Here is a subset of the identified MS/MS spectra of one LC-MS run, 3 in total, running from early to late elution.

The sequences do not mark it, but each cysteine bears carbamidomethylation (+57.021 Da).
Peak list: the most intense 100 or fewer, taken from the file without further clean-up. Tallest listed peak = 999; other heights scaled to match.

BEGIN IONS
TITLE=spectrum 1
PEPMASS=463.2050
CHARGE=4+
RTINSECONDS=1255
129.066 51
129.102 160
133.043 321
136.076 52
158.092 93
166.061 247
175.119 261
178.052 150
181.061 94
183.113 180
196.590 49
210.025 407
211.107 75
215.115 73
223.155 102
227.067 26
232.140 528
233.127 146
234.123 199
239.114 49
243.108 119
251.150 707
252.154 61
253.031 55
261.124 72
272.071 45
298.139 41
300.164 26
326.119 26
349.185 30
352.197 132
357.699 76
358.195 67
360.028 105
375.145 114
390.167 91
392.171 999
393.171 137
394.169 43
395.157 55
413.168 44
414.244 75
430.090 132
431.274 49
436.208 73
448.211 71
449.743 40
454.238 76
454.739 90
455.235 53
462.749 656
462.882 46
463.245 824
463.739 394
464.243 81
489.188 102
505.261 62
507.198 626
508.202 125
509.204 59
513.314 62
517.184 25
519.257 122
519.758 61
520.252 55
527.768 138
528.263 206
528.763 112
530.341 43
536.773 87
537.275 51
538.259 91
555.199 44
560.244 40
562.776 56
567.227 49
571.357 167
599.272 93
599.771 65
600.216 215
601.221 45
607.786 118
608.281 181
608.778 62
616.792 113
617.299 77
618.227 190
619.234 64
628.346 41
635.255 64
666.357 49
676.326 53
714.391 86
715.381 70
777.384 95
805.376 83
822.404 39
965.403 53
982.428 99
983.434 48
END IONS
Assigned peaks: 175.119 (y1 +R); 232.140 (y2 +G); 392.171 (y3 +C); 196.590 (y3 2+); 507.198 (y4 +D); 635.255 (y5 +Q); 251.150 (b2 +IH); 352.197 (b3 +T); 538.259 (b5 +GE); 666.357 (b6 +K); 528.263 (b9 2+ +PYE); 608.281 (b10 2+ +C); 158.092 (y1-NH3); 215.115 (y2-NH3); 375.145 (y3-NH3); 489.188 (y4-H2O); 618.227 (y5-NH3); 520.252 (b5-H2O); 454.739 (b8-H2O 2+); 519.257 (b9-H2O 2+); 599.272 (b10-H2O 2+); 223.155 (a2); 233.127 (internal-PY-CO); 239.114 (internal-HT); 261.124 (internal-PY); 390.167 (internal-PYE); 133.043 (imm C(cam)); 136.076 (imm Y); 252.154 (b2 iso1); 393.171 (y3 iso1); 508.202 (y4 iso1); 509.204 (y4 iso2); 519.758 (b9-H2O 2+ iso1); 528.763 (b9 2+ iso1); 599.771 (b10-H2O 2+ iso1); 608.778 (b10 2+ iso1); 619.234 (y5-NH3 iso1)
Match: IHTGEKPYECQDCGR [good]
Modified residues: only the fixed ones; Monoisotopic mass: 1848.7883 Da

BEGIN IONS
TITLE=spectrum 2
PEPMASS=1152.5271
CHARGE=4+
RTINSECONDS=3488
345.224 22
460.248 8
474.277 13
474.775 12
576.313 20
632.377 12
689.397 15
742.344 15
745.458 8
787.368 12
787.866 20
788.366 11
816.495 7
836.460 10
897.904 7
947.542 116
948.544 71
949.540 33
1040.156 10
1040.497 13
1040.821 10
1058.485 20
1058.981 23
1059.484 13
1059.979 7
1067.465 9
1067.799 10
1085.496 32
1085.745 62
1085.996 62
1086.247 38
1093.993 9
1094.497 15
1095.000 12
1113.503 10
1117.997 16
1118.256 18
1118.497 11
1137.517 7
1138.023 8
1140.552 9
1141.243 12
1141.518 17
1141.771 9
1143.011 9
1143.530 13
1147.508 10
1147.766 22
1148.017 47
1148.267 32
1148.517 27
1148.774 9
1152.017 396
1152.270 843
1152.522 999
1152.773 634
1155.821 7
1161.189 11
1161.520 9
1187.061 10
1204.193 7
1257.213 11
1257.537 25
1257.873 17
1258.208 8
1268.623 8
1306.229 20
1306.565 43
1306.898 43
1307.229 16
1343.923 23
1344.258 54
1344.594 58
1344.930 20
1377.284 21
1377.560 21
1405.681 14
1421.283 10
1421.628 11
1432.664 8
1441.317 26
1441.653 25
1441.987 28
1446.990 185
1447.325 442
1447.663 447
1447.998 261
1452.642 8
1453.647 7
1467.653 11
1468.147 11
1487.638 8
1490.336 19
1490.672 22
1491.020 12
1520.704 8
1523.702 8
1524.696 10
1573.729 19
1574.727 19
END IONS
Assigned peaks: 345.224 (y3 +AVR); 460.248 (y4 +D); 1140.552 (y9); 1268.623 (y10 +Q); 1405.681 (y11 +H); 1520.704 (y12 +D); 1452.642 (y23 2+); 1040.156 (y25 3+ +TL); 1257.213 (y30 3+); 1306.229 (y31 3+ +F); 1343.923 (y32 3+ +L); 1446.990 (y35 3+ +PLV); 1085.496 (y35 4+); 576.313 (b5); 689.397 (b6 +L); 836.460 (b7 +F); 1487.638 (b12); 1067.465 (b26 3+); 1155.821 (b28 3+ +HQ); 1147.508 (precursor-H2O 4+); 1147.766 (precursor-NH3 4+); 1152.017 (precursor 4+); 1040.497 (y25 3+ iso1); 1067.799 (b26 3+ iso1); 1085.745 (y35 4+ iso1); 1085.996 (y35 4+ iso2); 1086.247 (y35 4+ iso3); 1148.017 (precursor-NH3 4+ iso1); 1148.267 (precursor-NH3 4+ iso2); 1148.517 (precursor-NH3 4+ iso3); 1152.270 (precursor 4+ iso1); 1152.522 (precursor 4+ iso2); 1152.773 (precursor 4+ iso3); 1257.537 (y30 3+ iso1); 1257.873 (y30 3+ iso2); 1258.208 (y30 3+ iso3); 1306.565 (y31 3+ iso1); 1306.898 (y31 3+ iso2); 1307.229 (y31 3+ iso3); 1344.258 (y32 3+ iso1); 1344.594 (y32 3+ iso2); 1344.930 (y32 3+ iso3); 1447.325 (y35 3+ iso1); 1447.663 (y35 3+ iso2); 1447.998 (y35 3+ iso3)
Match: HEPLVLFCESCDTLTCRDCQLNAHKDHQYQFLEDAVR selected as M+2 [firm]
Modified residues: only the fixed ones; Monoisotopic mass: 4604.0730 Da

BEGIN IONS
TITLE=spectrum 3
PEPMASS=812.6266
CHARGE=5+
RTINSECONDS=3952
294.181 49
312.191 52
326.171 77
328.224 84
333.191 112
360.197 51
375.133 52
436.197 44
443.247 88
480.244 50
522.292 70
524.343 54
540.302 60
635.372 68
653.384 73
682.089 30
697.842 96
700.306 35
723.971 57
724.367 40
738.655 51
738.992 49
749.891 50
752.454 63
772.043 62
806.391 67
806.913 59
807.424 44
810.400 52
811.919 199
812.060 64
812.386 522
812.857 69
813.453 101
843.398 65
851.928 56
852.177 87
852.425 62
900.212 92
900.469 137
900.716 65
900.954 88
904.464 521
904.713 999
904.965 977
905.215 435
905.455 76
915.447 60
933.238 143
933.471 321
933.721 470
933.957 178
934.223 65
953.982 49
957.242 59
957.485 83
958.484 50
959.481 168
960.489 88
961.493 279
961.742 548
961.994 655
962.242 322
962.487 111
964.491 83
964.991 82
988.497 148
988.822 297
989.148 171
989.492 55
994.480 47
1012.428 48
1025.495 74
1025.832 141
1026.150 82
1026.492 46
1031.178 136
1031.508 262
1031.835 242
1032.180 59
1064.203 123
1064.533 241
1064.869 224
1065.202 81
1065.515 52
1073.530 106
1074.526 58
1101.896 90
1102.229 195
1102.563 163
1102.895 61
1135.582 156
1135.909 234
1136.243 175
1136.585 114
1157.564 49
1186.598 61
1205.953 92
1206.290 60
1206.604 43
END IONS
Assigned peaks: 333.191 (y2 +WK); 959.481 (y8); 480.244 (y8 2+); 1073.530 (y9 +N); 1186.598 (y10 +I); 749.891 (y13 2+ +PSK); 806.913 (y14 2+ +N); 964.491 (y17 2+ +VTD); 988.497 (y26 3+); 1031.178 (y27 3+ +Q); 1064.203 (y28 3+ +V); 1101.896 (y29 3+ +L); 1135.582 (y30 3+ +T); 328.224 (b3 +TIL); 443.247 (b4 +D); 540.302 (b5 +P); 653.384 (b6 +L); 522.292 (b5-H2O); 635.372 (b6-H2O); 960.489 (y8 iso1); 961.493 (y8 iso2); 964.991 (y17 2+ iso1); 1031.508 (y27 3+ iso1); 1031.835 (y27 3+ iso2); 1064.533 (y28 3+ iso1); 1064.869 (y28 3+ iso2); 1065.202 (y28 3+ iso3); 1074.526 (y9 iso1); 1102.229 (y29 3+ iso1); 1102.563 (y29 3+ iso2); 1102.895 (y29 3+ iso3); 1135.909 (y30 3+ iso1); 1136.243 (y30 3+ iso2); 1136.585 (y30 3+ iso3)
Match: TILDPLTLVQGNQNEDKHLVTDNPSKINPETVAEWK selected as M+2 [good]
Modified residues: none; Monoisotopic mass: 4056.0804 Da

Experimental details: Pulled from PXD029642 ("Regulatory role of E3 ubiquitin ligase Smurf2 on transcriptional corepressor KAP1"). Derived from Homo sapiens. The sample: strain: HEK293T; material: cells; genotype: FLAG-KAP1 overexpression. Enzyme used for proteolysis: trypsin. The measurements used Q Exactive as the mass spectrometer and HCD for fragmentation.